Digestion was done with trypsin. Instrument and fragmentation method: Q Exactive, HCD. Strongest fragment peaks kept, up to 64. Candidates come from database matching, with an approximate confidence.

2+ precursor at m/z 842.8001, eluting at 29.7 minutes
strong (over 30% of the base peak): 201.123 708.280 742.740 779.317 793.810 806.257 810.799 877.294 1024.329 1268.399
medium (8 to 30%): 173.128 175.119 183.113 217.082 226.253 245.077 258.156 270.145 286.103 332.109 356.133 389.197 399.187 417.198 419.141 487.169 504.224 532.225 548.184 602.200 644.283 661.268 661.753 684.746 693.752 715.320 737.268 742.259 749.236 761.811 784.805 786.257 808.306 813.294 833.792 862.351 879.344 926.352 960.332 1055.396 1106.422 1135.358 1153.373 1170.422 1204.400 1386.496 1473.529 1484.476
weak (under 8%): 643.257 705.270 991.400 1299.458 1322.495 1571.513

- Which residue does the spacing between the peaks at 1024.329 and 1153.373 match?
  With a residue mass of 129.043, glutamate (E) matches the gap of 129.044.

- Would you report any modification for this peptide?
  Yep: oxidation on M7, oxidation on M10 and phosphorylation on T13.

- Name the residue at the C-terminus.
  R, arginine.

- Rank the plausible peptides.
  ISSEDEM[Oxidation]AGM[Oxidation]DMT[Phospho]R
Posterior probability: 0.99

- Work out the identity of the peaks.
  173.128 -> a2, 175.119 -> y1, 183.113 -> b2-H2O, 201.123 -> b2, 217.082 -> SE internal, 245.077 -> ED internal, 258.156 -> y2-H3PO4, 270.145 -> b3-H2O, 332.109 -> SED internal, 356.133 -> y2, 389.197 -> y3-H3PO4, 399.187 -> b4-H2O, 417.198 -> b4, 419.141 -> SSED internal, 487.169 -> y3, 504.224 -> y4-H3PO4, 532.225 -> b5, 602.200 -> y4, 643.257 -> b6-H2O, 661.268 -> b6, 693.752 -> y12-H3PO4 2+, 708.280 -> y6-H3PO4, 737.268 -> y13-H3PO4 2+, 742.259 -> y6-CH4SO, 742.740 -> y12 2+, 749.236 -> y5, 779.317 -> y7-H3PO4, 786.257 -> y13 2+, 793.810 -> prec-H3PO4 2+, 806.257 -> y6, 808.306 -> b7, 810.799 -> prec-CH4SO 2+, 813.294 -> y7-CH4SO, 833.792 -> prec-H2O 2+, 877.294 -> y7, 879.344 -> b8, 926.352 -> y8-H3PO4, 960.332 -> y8-CH4SO, 1024.329 -> y8, 1055.396 -> y9-H3PO4, 1135.358 -> y9-H2O, 1153.373 -> y9, 1170.422 -> y10-H3PO4, 1204.400 -> y10-CH4SO, 1268.399 -> y10, 1299.458 -> y11-H3PO4, 1386.496 -> y12-H3PO4, 1473.529 -> y13-H3PO4, 1484.476 -> y12, 1571.513 -> y13

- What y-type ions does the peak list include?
  y1, y2, y3, y4, y5, y6, y7, y8, y9, y10, y12 and y13.

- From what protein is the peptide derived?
  Ammonium transporter 1 member 1 (AMT1-1, P54144), residues 448 to 461.